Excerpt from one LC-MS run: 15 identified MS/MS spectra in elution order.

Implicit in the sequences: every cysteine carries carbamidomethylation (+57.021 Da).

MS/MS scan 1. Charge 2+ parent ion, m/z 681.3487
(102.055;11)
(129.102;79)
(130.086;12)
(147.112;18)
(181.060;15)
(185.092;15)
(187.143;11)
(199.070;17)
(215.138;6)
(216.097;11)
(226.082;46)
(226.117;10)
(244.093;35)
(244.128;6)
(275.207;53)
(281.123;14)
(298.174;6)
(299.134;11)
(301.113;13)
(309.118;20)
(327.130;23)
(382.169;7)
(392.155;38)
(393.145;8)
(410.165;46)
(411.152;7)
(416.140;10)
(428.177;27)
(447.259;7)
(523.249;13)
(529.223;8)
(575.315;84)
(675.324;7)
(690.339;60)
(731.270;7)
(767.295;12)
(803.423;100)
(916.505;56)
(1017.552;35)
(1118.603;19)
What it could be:
1) ENTTIIDGAGDKK (confidence 99%)
Modifications: none
Formula: C56H96N16O23
Calculated mass: 1360.6834 Da
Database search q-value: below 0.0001
Protein: Chaperonin GroEL (groEL, A0AA87TFM2)
Residues: 327-339
Order taken from the database: E1-N2, G8-A9, G10-D11
Annotation:
147.112 y1
275.207 y2
447.259 y4
575.315 y6
690.339 y7
803.423 y8
916.505 y9
1017.552 y10
1118.603 y11
244.093 b2
129.102 y1-H2O
130.086 y1-NH3
226.082 b2-H2O
327.130 b3-H2O
428.177 b4-H2O
102.055 a1
216.097 a2
187.143 internal TI-CO
215.138 internal TI
244.128 internal DK
301.113 internal DGAG

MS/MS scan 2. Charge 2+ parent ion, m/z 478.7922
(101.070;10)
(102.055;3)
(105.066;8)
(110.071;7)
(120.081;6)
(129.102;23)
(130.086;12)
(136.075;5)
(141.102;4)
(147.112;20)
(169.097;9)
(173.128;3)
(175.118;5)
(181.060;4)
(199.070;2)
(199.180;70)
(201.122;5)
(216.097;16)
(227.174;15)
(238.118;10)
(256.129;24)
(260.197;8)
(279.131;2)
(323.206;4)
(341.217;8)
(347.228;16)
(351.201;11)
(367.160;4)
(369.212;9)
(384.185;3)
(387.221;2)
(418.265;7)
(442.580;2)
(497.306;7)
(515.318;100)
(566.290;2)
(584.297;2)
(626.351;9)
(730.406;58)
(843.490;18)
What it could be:
1) ILSQPASLK (confidence 99%)
Modifications: none
Formula: C43H77N11O13
Calculated mass: 955.5702 Da
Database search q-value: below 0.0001
Protein: Uncharacterized protein (HMPREF9195_01140, A0AA87NM04)
Residues: 133-141
Order taken from the database: S3-Q4
Annotation:
147.112 y1
260.197 y2
347.228 y3
418.265 y4
515.318 y5
730.406 y7
843.490 y8
227.174 b2
129.102 y1-H2O
130.086 y1-NH3
201.122 y4-NH3²⁺
497.306 y5-H2O
626.351 y6-NH3
199.180 a2
141.102 internal PA-CO
169.097 internal PA
216.097 internal SQ
238.118 internal PAS-H2O
256.129 internal PAS
369.212 internal PASL
384.185 internal SQPA
101.070 Q immonium

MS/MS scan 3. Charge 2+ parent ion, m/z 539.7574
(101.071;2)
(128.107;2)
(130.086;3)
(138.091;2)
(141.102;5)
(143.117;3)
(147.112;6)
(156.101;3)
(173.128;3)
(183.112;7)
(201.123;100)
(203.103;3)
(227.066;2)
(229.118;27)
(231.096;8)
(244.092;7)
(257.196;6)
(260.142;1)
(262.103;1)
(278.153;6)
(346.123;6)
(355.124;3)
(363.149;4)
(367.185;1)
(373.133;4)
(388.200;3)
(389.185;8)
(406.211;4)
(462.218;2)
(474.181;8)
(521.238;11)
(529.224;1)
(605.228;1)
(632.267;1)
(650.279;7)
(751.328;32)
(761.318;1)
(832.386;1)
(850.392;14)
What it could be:
1) DLVTEDQMK (confidence 99%)
Modifications: none
Formula: C44H75N11O18S
Calculated mass: 1077.5012 Da
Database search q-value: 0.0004
Protein: CobW C-terminal domain-containing protein (HMPREF9195_02029, A0AA87TE72)
Residues: 173-181
Order taken from the database: D1-L2
Annotation:
147.112 y1
278.153 y2
406.211 y3
521.238 y4
650.279 y5
751.328 y6
850.392 y7
229.118 b2
130.086 y1-NH3
260.142 y2-H2O
388.200 y3-H2O
389.185 y3-NH3
632.267 y5-H2O
832.386 y7-H2O
201.123 a2
203.103 internal TE-CO
231.096 internal TE
244.092 internal DQ
346.123 internal TED
355.124 internal EDQ-H2O
373.133 internal EDQ
474.181 internal TEDQ
101.071 Q immonium

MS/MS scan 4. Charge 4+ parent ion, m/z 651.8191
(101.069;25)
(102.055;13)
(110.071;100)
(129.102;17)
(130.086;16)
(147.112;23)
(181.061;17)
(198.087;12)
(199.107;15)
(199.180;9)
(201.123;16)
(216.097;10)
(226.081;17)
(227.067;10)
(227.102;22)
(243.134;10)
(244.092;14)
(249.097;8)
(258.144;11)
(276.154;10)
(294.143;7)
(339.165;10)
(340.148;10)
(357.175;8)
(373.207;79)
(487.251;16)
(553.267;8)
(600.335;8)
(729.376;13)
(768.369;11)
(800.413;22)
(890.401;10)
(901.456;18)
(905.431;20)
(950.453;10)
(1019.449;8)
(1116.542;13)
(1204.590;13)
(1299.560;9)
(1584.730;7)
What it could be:
1) QDLLSTQHVAEHENTTAELNPEK (confidence 99%)
Modifications: none
Formula: C109H174N32O42
Calculated mass: 2603.2463 Da
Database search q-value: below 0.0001
Protein: Uncharacterized protein (HMPREF9195_01592, A0AA87TG80)
Residues: 289-311
Order taken from the database: Q1-D2, L4-E13, N14-T15
Annotation:
147.112 y1
276.154 y2
373.207 y3
487.251 y4
600.335 y5
729.376 y6
800.413 y7
901.456 y8
1116.542 y10
244.092 b2
357.175 b3
129.102 y1-H2O
130.086 y1-NH3
258.144 y2-H2O
226.081 b2-H2O
227.067 b2-NH3
339.165 b3-H2O
340.148 b3-NH3
1204.590 b11-H2O
1584.730 b14-H2O
101.069 a1
216.097 a2
199.107 internal PE-CO
201.123 internal LS
227.102 internal PE
243.134 internal EL
102.055 E immonium
110.071 H immonium

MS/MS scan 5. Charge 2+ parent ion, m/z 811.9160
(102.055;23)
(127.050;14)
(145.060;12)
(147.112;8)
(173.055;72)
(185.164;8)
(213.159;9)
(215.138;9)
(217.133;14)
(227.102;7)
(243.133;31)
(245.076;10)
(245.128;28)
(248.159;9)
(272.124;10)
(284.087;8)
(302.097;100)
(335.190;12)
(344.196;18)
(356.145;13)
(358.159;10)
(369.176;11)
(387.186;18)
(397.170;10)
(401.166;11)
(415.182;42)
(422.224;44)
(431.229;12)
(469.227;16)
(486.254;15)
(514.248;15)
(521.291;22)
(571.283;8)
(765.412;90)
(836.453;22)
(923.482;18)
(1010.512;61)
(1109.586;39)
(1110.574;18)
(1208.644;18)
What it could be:
1) GDELVVSSAPFVSSTK (confidence 99%)
Modifications: none
Formula: C71H115N17O26
Calculated mass: 1621.8199 Da
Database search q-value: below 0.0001
Protein: OmpA-like domain-containing protein (HMPREF9195_00885, A0AA87NSX2)
Residues: 1104-1119
Order taken from the database: G1-D2, P10-F11
Annotation:
147.112 y1
248.159 y2
335.190 y3
422.224 y4
521.291 y5
765.412 y7
836.453 y8
923.482 y9
1010.512 y10
1109.586 y11
1208.644 y12
173.055 b2
302.097 b3
415.182 b4
514.248 b5
284.087 b3-H2O
397.170 b4-H2O
145.060 a2
387.186 a4
486.254 a5
185.164 internal LV-CO
213.159 internal LV
215.138 internal EL-CO
217.133 internal PF-CO
243.133 internal EL
245.076 internal DE
245.128 internal PF
344.196 internal PFV
358.159 internal DEL
431.229 internal PFVS
102.055 E immonium

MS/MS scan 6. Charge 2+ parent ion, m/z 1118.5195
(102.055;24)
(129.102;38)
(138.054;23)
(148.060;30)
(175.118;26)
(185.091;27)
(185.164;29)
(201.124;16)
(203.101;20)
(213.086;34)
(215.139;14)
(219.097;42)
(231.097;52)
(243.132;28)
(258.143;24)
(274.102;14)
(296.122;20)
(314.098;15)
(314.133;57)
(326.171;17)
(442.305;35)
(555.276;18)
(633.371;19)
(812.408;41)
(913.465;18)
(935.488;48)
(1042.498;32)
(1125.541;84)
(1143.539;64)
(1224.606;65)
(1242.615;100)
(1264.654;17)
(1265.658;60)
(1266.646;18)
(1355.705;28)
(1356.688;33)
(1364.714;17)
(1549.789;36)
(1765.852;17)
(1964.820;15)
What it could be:
1) KPEAEGSITETVIETTESDAE (confidence 90%)
Modifications: none
Formula: C92H150N22O42
Calculated mass: 2235.0278 Da
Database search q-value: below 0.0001
Protein: DEAD box helicase DbpA/CsdA RNA-binding domain-containing protein (HMPREF9195_01777, A0AA87NLF7)
Residues: 179-199
Order taken from the database: K1-E5, G6-I8, E14-D19
Annotation:
148.060 y1
219.097 y2
555.276 b5
812.408 b8
913.465 b9
1042.498 b10
1143.539 b11
1242.615 b12
1355.705 b13
1125.541 b11-H2O
1224.606 b12-H2O
258.143 internal GSI
274.102 internal EGS
102.055 E immonium

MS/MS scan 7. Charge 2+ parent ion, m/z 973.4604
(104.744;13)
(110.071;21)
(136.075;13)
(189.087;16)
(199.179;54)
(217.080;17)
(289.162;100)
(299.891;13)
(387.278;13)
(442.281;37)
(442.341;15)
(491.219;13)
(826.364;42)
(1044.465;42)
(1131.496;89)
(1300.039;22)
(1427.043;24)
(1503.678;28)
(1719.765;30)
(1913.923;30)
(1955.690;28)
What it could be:
1) LISEGSDLSAFYTASDNR (confidence 90%)
Modifications: none
Formula: C83H128N22O32
Calculated mass: 1944.9065 Da
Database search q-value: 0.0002
Protein: CRISPR system Cms protein Csm5 (HMPREF9195_00769, A0AA87NMY7)
Residues: 53-70
Order taken from the database: S3-E4, G5-L8, A10-F11, Y12-A14, S15-D16, N17-R18
Annotation:
289.162 y2
491.219 y4
826.364 y7
1044.465 y9
1131.496 y10
1503.678 y14
1719.765 y16
199.179 a2
189.087 internal SE-CO
217.080 internal SE
136.075 Y immonium

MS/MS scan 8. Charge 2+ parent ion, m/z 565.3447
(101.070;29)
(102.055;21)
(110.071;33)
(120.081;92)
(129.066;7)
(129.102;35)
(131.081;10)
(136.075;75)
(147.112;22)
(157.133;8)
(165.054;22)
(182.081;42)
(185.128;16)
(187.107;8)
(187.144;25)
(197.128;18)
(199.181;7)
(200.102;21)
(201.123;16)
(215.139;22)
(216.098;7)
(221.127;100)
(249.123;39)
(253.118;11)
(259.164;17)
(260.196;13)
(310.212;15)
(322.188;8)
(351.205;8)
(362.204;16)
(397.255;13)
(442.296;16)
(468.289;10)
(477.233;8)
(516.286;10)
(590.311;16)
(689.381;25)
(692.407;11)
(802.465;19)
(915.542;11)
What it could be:
1) LTLLVLDSQK (confidence 99%)
Modifications: none
Formula: C51H92N12O16
Calculated mass: 1128.6754 Da
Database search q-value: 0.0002
Protein: V-type ATP synthase subunit I (HMPREF9195_00226, A0AA87TFG3)
Residues: 8-17
Order taken from the database: L1-T2, S8-Q9
Annotation:
147.112 y1
362.204 y3
477.233 y4
590.311 y5
689.381 y6
802.465 y7
915.542 y8
215.139 b2
129.102 y1-H2O
197.128 b2-H2O
310.212 b3-H2O
187.144 a2
101.070 Q immonium

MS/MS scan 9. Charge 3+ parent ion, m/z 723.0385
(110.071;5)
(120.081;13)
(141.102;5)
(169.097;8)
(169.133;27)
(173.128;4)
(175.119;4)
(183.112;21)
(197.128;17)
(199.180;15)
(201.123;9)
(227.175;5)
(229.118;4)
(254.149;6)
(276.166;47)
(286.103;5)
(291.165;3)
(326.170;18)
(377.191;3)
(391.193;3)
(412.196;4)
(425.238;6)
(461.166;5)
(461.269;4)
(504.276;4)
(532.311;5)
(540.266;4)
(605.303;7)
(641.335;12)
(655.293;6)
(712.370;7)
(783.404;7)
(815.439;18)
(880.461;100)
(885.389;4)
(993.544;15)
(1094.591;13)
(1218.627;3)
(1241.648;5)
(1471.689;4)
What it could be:
1) LSAPVEVDDFTLPAAHIDTR (confidence 99%)
Modifications: none
Formula: C96H151N25O32
Calculated mass: 2166.0957 Da
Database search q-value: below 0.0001
Protein: Ferredoxin (HMPREF9195_00254, A0AA87NU58)
Residues: 33-52
Order taken from the database: L1-S2, A3-F10
Annotation:
175.119 y1
276.166 y2
391.193 y3
504.276 y4
641.335 y5
712.370 y6
783.404 y7
880.461 y8
993.544 y9
1094.591 y10
201.123 b2
183.112 b2-H2O
254.149 b3-H2O
173.128 a2
141.102 internal AP-CO
169.097 internal AP
169.133 internal PV-CO
197.128 internal PV
229.118 internal VE
326.170 internal PVE
377.191 internal PAAH
425.238 internal PVEV
540.266 internal PVEVD
605.303 internal PAAHID
655.293 internal PVEVDD
110.071 H immonium
120.081 F immonium
Likely interfering peptide: LITDSVPWAGISGK [z=2] - b2 227.175, y3 291.165, y5 461.269, y6 532.311, y8 815.439

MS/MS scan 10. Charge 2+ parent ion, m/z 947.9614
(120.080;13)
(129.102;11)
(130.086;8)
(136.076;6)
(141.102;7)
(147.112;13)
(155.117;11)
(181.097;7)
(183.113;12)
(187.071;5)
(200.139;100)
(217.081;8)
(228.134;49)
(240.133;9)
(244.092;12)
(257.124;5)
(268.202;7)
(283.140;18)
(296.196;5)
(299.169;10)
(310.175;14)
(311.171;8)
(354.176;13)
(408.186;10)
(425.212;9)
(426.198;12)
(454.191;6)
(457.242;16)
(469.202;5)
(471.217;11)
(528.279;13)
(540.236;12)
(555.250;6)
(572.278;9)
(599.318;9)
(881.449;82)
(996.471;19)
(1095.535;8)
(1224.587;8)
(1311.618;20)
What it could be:
1) NIADGLSEVDPANAAFYK (confidence 99%)
Modifications: none
Formula: C84H127N21O29
Calculated mass: 1893.9109 Da
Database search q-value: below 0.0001
Protein: ABC transporter substrate-binding protein (HMPREF9195_00398, A0AA87TH68)
Residues: 176-193
Order taken from the database: N1-I2, D4-G5, P11-N13
Annotation:
147.112 y1
310.175 y2
457.242 y3
528.279 y4
599.318 y5
881.449 y8
996.471 y9
1095.535 y10
1224.587 y11
1311.618 y12
228.134 b2
299.169 b3
471.217 b5
129.102 y1-H2O
130.086 y1-NH3
454.191 b5-NH3
200.139 a2
187.071 internal AD
217.081 internal SE
244.092 internal ADG
257.124 internal ANA
283.140 internal PAN
354.176 internal PANA
425.212 internal PANAA
572.278 internal PANAAF
120.080 F immonium
136.076 Y immonium

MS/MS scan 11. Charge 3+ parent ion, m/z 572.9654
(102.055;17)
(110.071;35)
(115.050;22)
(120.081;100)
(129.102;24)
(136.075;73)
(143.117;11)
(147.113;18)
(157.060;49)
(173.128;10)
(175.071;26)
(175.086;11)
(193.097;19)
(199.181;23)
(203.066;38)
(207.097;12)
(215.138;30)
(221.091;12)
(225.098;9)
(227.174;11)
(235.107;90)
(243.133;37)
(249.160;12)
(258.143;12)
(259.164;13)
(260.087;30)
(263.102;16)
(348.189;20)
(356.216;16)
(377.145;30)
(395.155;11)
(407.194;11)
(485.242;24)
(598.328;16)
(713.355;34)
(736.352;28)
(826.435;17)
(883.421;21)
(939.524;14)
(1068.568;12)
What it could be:
1) SDGYILELIDLHSNK (confidence 99%)
Modifications: none
Formula: C76H121N19O26
Calculated mass: 1715.8730 Da
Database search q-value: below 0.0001
Protein: Uncharacterized protein (HMPREF9195_01784, A0AA87TEC2)
Residues: 343-357
Order taken from the database: S1-D2, Y4-L6, S13-N14
Annotation:
147.113 y1
348.189 y3
485.242 y4
598.328 y5
713.355 y6
826.435 y7
939.524 y8
1068.568 y9
203.066 b2
260.087 b3
129.102 y1-H2O
175.071 a2
356.216 internal ILE
102.055 E immonium
110.071 H immonium
136.075 Y immonium

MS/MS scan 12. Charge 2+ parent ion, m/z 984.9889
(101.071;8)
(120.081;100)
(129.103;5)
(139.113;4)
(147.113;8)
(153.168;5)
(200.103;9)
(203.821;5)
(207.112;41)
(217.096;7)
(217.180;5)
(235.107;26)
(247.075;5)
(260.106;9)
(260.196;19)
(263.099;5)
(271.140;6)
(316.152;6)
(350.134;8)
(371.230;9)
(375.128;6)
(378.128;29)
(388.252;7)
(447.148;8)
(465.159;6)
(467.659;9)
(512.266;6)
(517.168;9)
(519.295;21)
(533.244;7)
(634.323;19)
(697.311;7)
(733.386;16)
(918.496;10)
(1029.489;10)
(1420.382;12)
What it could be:
1) FSFDDIQAQAIVDMQLK (confidence 90%)
Modifications: none
Formula: C88H137N21O28S
Calculated mass: 1967.9663 Da
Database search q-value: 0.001
Protein: DNA gyrase subunit A (gyrA, A0AA87NPH2)
Residues: 418-434
Order taken from the database: F1-S2, F3-I11
Annotation:
147.113 y1
260.196 y2
388.252 y3
519.295 y4
634.323 y5
733.386 y6
235.107 b2
129.103 y1-H2O
371.230 y3-NH3
217.096 b2-H2O
207.112 a2
200.103 internal QA
247.075 internal DM
260.106 internal MQ
271.140 internal AQA
350.134 internal SFD
378.128 internal FDD
465.159 internal SFDD
101.071 Q immonium
120.081 F immonium

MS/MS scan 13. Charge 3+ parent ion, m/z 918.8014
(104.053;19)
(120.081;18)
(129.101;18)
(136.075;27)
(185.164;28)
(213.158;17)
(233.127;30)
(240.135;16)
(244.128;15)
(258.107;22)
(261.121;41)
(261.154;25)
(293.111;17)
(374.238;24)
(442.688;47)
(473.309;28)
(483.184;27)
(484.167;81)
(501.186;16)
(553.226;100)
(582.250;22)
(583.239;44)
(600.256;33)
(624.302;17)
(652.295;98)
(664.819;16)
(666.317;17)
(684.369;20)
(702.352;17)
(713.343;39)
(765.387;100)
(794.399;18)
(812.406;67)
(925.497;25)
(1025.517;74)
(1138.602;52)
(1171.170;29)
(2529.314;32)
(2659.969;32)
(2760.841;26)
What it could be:
1) QDAADVIVLMDTSGTVLPYYEVINK (confidence 90%)
Modifications: none
Formula: C123H196N28O41S
Calculated mass: 2753.3833 Da
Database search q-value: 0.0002
Protein: VWFA domain-containing protein (HMPREF9195_01818, A0AA87NQQ6)
Residues: 27-51
Order taken from the database: Q1-D5, M10-V16, P18-E21, N24-K25
Annotation:
261.154 y2
374.238 y3
473.309 y4
1025.517 y8
1138.602 y9
501.186 b5
600.256 b6
713.343 b7
812.406 b8
925.497 b9
129.101 y1-H2O
244.128 y2-NH3
483.184 b5-H2O
484.167 b5-NH3
582.250 b6-H2O
583.239 b6-NH3
794.399 b8-H2O
185.164 internal VI-CO
213.158 internal VI
233.127 internal PY-CO
258.107 internal DAA
261.121 internal PY
293.111 internal YE
553.226 internal PYYE
652.295 internal PYYEV
104.053 M immonium
136.075 Y immonium

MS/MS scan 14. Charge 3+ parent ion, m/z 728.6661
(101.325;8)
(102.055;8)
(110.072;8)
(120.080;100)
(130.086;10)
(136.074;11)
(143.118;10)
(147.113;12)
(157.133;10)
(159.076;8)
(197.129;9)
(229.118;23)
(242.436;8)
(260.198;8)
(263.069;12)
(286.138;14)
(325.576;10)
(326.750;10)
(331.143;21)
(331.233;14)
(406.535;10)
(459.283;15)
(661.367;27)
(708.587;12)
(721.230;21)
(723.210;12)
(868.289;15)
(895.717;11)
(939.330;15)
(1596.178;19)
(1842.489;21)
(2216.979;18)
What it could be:
1) M(ox)DDEDVFAVEAADVAMQAIK (confidence 90%)
Modifications: oxidation on M1
Formula: C92H146N22O35S2
Calculated mass: 2182.9762 Da
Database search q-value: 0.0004
Protein: Malate dehydrogenase (Oxaloacetate-decarboxylating) (HMPREF9195_00503, A0AA87NTG2)
Residues: 418-437
Order taken from the database: M1-D2, D3-V6, V9-V14, A15-Q17
Annotation:
147.113 y1
260.198 y2
331.233 y3
661.367 y6
263.069 b2
721.230 b6
868.289 b7
939.330 b8
130.086 y1-NH3
229.118 internal VE
286.138 internal ADV
331.143 internal AMQ
102.055 E immonium
120.080 F immonium

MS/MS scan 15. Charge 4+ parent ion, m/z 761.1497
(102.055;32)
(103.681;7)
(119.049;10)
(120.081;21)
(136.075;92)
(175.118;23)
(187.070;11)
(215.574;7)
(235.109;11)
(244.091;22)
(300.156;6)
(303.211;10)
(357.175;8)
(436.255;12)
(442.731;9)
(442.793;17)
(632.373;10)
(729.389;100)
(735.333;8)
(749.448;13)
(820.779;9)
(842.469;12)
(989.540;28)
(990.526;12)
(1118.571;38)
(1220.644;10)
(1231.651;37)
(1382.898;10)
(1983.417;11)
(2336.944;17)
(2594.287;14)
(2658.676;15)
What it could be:
1) LPAGPITVLDGGEYAGDALLEFLPEAEKR (confidence 90%)
Modifications: none
Formula: C138H217N33O44
Calculated mass: 3040.5757 Da
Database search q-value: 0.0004
Protein: DUF4139 domain-containing protein (HMPREF9195_00629, A0AA87TFT8)
Residues: 416-444
Order taken from the database: L1-P5, I6-V8, L9-E13, Y14-L19, P24-E27
Annotation:
175.118 y1
303.211 y2
729.389 y6
842.469 y7
989.540 y8
1118.571 y9
1231.651 y10
436.255 b5
749.448 b8
1220.644 b13
632.373 b7-H2O
187.070 internal GE
244.091 internal GGE
300.156 internal DAL
357.175 internal GDAL
102.055 E immonium
120.081 F immonium
136.075 Y immonium

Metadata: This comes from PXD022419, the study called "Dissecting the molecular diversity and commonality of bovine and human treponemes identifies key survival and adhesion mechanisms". Sample details: material: cell pellet. The proteins had been digested by trypsin. Tandem mass spectra were obtained on Q Exactive.